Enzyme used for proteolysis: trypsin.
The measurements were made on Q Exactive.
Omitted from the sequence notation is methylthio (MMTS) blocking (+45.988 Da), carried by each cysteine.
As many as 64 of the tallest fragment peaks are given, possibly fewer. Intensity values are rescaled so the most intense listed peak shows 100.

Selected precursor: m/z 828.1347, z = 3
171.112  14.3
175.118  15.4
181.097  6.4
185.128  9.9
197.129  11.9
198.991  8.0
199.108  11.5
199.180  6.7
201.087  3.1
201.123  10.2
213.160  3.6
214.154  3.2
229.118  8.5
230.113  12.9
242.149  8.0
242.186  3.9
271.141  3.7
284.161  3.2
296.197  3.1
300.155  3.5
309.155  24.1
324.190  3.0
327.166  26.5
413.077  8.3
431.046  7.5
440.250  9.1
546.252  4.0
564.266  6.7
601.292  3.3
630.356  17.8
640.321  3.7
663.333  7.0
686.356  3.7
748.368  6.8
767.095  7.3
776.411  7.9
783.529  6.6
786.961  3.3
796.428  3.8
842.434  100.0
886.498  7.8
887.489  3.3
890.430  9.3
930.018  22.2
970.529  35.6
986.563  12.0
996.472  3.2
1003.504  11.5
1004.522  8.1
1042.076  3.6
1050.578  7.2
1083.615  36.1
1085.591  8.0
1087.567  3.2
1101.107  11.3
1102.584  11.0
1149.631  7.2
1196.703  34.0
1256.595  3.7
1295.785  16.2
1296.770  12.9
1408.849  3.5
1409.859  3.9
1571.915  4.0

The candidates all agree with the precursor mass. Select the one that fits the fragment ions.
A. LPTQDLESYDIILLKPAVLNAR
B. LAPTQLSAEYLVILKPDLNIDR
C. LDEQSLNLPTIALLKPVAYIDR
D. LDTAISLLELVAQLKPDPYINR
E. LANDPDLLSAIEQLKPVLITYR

(B)

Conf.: 0.99
What each peak is:
* 175.118 = y1
* 630.356 = y5
* 842.434 = y7
* 970.529 = y8
* 1083.615 = y9
* 1196.703 = y10
* 1408.849 = y12
* 1571.915 = y13
* 886.498 = y15^2
* 930.018 = y16^2
* 986.563 = y17^2
* 1050.578 = y18^2
* 1101.107 = y19^2
* 1149.631 = y20^2
* 185.128 = b2
* 1042.076 = y18-NH3^2
* 171.112 = internal PT-CO
* 181.097 = internal PT-H2O
* 199.108 = internal PT
* 201.087 = internal AE
* 201.123 = internal LS
* 213.160 = internal LV
* 214.154 = internal QL-CO
* 229.118 = internal DL
* 230.113 = internal TQ
* 242.149 = internal QL
* 242.186 = internal LK
* 309.155 = internal PTQ-H2O
* 327.166 = internal PTQ
* 440.250 = internal PTQL
* 1409.859 = y12 13C